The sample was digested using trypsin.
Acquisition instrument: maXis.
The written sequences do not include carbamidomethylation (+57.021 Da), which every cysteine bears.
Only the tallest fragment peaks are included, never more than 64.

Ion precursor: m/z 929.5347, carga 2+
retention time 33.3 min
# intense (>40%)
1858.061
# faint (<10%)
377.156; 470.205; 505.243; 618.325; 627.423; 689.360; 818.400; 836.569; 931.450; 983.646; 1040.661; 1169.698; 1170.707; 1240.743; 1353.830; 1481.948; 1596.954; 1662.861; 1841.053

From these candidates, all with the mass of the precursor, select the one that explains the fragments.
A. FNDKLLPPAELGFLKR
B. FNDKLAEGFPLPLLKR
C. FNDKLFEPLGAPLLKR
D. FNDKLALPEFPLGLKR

Pick B, FNDKLAEGFPLPLLKR.

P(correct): 99%
Assigned peaks:
836.569: y(7)
983.646: y(8)
1040.661: y(9)
1169.698: y(10)
1240.743: y(11)
1353.830: y(12)
1481.948: y(13)
1596.954: y(14)
505.243: b(4)
618.325: b(5)
689.360: b(6)
818.400: b(7)
1858.061: parent